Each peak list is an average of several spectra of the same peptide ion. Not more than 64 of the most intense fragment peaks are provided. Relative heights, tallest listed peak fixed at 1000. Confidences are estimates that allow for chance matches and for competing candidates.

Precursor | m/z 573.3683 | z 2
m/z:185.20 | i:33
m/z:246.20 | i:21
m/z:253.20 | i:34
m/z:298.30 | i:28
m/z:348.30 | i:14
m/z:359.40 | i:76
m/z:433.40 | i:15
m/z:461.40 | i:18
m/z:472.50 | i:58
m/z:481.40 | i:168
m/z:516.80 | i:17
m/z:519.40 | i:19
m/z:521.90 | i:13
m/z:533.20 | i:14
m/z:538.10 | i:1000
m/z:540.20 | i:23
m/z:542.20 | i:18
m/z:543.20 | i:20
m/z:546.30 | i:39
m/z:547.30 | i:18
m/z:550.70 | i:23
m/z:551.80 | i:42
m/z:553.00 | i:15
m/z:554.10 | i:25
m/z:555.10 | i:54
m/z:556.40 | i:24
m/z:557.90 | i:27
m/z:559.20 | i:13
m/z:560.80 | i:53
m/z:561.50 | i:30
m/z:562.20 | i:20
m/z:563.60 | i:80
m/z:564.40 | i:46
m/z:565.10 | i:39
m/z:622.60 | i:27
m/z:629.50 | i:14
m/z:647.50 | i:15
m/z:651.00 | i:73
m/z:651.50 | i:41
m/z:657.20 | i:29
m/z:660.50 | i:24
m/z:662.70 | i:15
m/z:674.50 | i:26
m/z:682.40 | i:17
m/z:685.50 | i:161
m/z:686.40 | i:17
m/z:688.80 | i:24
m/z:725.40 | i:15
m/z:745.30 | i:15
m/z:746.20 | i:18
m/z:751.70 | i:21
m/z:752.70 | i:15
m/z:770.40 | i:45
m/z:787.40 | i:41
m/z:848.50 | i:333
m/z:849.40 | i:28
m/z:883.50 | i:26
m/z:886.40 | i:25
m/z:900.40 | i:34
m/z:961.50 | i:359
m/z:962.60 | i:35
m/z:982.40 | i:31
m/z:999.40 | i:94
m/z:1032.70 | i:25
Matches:
- LAIYNVLLVK: firm
PTMs: none; Elemental formula: C56H96N12O13; Calculated monoisotopic mass: 1144.7220 Da; Share of listed intensity explained: 43%; From protein: Pre-mRNA-splicing factor cwf3 (cwf3, Q9P7R9); Residues the ladder does not order: N5-V6
Ion assignments:
m/z 185.20: b2
m/z 246.20: y2
m/z 298.30: b3
m/z 359.40: y3
m/z 472.50: y4
m/z 481.40: y8^2
m/z 657.20: b6-NH3
m/z 674.50: b6
m/z 685.50: y6
m/z 686.40: y6 isotope
m/z 770.40: b7-NH3
m/z 787.40: b7
m/z 848.50: y7
m/z 849.40: y7 isotope
m/z 883.50: b8-NH3
m/z 900.40: b8
m/z 961.50: y8
m/z 962.60: y8 isotope
m/z 999.40: b9
m/z 1032.70: y9

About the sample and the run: Source organism: Schizosaccharomyces pombe. MS/MS fragmentation: CID. The fragment scans are low resolution (about ±0.5 m/z).